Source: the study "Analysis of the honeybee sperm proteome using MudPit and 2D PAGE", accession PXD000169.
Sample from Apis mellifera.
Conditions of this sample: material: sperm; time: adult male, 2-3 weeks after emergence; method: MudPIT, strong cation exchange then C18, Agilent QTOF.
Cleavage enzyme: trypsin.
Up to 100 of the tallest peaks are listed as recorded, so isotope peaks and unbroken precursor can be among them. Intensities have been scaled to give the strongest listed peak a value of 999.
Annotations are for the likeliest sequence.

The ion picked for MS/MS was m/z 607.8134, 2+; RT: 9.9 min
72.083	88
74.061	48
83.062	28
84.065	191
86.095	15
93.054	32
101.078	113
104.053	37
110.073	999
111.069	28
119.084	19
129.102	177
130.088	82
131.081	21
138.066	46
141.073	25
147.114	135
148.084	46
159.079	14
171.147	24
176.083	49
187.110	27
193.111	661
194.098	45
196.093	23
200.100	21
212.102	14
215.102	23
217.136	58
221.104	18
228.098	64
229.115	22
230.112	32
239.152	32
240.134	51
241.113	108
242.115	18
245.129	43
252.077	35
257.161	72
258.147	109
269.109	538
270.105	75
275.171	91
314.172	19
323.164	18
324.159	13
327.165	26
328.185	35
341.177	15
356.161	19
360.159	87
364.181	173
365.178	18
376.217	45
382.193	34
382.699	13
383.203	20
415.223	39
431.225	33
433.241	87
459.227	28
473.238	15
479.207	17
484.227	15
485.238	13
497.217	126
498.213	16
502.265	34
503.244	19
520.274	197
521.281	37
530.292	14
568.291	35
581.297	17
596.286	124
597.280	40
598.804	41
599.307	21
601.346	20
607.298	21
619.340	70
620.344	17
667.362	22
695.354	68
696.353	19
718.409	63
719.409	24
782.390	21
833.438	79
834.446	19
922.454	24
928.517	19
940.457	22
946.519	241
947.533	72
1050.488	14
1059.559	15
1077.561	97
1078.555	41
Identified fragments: y_1 +K 147.114, y_2 +Q 275.171, y_3 +T 376.217, y_4 +G 433.241, y_5 +S 520.274, y_6 +V 619.340, y_7 +V 718.409, y_8 +D 833.438, y_9 +L 946.519, y_10 +M 1077.561, b_2 +HM 269.109, b_3 +L 382.193, b_4 +D 497.217, b_5 +V 596.286, b_6 +V 695.354, b_7 +S 782.390, b_9 +GT 940.457, y_1-H2O 129.102, y_1-NH3 130.088, y_2-H2O 257.161, y_2-NH3 258.147, y_5-H2O 502.265, y_5-NH3 503.244, y_9-H2O 928.517, y_10-H2O 1059.559, b_3-H2O 364.181, b_4-H2O 479.207, b_9-H2O 922.454, a_2 241.113, a_5 568.291, a_6 667.362, precursor-H2O(2+) 598.804, internal GT-CO 131.081, internal GT 159.079, internal VS 187.110, internal TQ-H2O 212.102, internal DV 215.102, internal ML-CO 217.136, internal LD 229.115, internal TQ 230.112, internal ML 245.129, internal DVV 314.172, internal LDV 328.185, internal MLD 360.159, internal MLDV 459.227, imm. V 72.083, imm. T 74.061, imm. L/I 86.095, imm. M 104.053, imm. H 110.073, a_2 M+1 242.115, b_4 M+1 498.213, y_5 M+1 521.281, b_5 M+1 597.280, precursor-H2O(2+) M+1 599.307, y_6 M+1 620.344, b_6 M+1 696.353, y_7 M+1 719.409, y_8 M+1 834.446, y_9 M+1 947.533, y_10 M+1 1078.555
Call: HMLDVVSGTQK
Probability: 99%
Precursor error: -0.2 ppm; Explained intensity: 71%; Precursor neutral mass: 1213.612 Da; Order not shown by the fragments: none